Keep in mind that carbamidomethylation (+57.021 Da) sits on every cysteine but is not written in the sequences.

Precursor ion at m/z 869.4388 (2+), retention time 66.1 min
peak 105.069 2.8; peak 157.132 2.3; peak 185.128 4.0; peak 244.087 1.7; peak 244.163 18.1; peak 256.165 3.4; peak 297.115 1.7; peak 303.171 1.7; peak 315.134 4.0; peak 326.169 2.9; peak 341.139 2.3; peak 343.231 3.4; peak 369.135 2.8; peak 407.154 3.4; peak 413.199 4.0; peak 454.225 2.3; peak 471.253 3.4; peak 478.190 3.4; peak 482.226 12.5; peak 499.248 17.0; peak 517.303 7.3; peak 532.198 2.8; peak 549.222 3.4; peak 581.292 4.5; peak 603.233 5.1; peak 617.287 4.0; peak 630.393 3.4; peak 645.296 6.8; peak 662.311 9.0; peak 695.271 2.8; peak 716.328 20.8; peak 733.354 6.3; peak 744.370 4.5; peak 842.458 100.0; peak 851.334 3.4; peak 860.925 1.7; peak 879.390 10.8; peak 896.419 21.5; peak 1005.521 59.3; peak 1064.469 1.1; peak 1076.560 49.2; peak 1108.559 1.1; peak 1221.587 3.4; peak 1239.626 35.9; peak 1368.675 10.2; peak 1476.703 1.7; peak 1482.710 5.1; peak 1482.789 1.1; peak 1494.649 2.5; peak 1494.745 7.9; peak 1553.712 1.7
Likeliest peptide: ALANEYAYPDISSVPK (very high, 99%)
Error: +0.5 ppm
Bonds covered: 11 of 15
Measured neutral mass: 1736.863 Da
Order taken from the database: A1-L2, P9-D10, P15-K16
Labelled peaks: 842.458 [y8]; 1005.521 [y9]; 1076.560 [y10]; 1239.626 [y11]; 896.419 [b8]; 716.328 [b7-NH3]; 244.163 [y2]; 499.248 [b5]; 482.226 [b5-NH3]; 879.390 [b8-NH3]; 1368.675 [y12]; 662.311 [b6]; 517.303 [y5]; 645.296 [b6-NH3]; 733.354 [b7]; 1482.710 [y13]; 185.128 [b2]; 256.165 [b3]; 343.231 [y3]; 407.154 [internal NEY]; 471.253 [a5]; 478.190 [internal ANEY]; 630.393 [y6]; 1221.587 [b11]; 326.169 [internal PDI]; 157.132 [a2]; 860.925 [p-NH3^2]; 1476.703 [b14-H2O]

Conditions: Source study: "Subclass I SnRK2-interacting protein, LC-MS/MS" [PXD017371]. The sample analysed here came from Arabidopsis thaliana. Experimental condition: material: seedlings, GFP immunoprecipitate; extract: anti-GFP co-immunoprecipitation. Protease: trypsin. The mass spectrometer was TripleTOF 5600.